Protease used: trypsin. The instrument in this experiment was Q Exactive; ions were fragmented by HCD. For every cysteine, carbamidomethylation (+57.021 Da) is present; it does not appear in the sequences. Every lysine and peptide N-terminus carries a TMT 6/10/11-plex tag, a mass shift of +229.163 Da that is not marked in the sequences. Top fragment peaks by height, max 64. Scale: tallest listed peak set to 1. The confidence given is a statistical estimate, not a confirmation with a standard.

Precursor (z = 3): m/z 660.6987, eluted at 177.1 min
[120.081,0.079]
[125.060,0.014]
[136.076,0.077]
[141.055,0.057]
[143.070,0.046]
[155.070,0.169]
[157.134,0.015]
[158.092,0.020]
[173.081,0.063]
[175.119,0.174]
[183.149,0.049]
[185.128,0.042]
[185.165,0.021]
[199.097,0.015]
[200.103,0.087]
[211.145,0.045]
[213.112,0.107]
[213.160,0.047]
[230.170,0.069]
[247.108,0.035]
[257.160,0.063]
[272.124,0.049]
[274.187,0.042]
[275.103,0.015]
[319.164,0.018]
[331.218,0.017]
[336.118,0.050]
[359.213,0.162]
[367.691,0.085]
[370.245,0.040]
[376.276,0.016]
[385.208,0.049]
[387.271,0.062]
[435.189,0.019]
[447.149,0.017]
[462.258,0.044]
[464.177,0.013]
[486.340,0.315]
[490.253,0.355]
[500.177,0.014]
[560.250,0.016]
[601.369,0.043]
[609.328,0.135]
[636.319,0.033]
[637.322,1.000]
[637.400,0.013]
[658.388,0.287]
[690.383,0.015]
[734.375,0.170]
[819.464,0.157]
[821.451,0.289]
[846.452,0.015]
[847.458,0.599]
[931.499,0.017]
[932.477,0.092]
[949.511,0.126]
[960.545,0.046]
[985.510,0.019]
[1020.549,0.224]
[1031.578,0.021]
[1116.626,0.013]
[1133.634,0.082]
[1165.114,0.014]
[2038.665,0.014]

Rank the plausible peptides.
- EMFPIIAQYGDVLVR (prob. 99%)

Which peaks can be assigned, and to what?
120.081 imm. F, 136.076 imm. Y, 157.134 internal IA-CO, 158.092 y1-NH3, 175.119 y1, 183.149 internal PI-CO, 185.128 internal IA, 185.165 internal VL-CO, 200.103 internal AQ, 211.145 internal PI, 213.160 internal VL, 230.170 intact tag, 257.160 y2-NH3, 272.124 internal GDV, 274.187 y2, 331.218 a1, 336.118 internal YGD, 359.213 b1, 370.245 y3-NH3, 385.208 internal GDVL, 387.271 y3, 435.189 internal YGDV, 462.258 a2, 464.177 internal QYGD, 486.340 y4, 490.253 b2, 601.369 y5, 609.328 a3, 637.322 b3, 658.388 y6, 734.375 b4, 819.464 a5, 821.451 y7, 847.458 b5, 931.499 y8-H2O, 932.477 y8-NH3, 949.511 y8, 960.545 b6, 1020.549 y9, 1031.578 b7, 1133.634 y10

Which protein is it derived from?
Cytochrome P450 3A5 (CYP3A5, P20815), residues 144 to 158.

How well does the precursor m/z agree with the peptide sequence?
Calculation gives m/z 660.6990, hence an error of -0.5 ppm.

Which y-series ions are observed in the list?
y1, y2, y3, y4, y5, y6, y7, y8, y9 and y10.

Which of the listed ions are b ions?
b1, b2, b3, b4, b5, b6 and b7.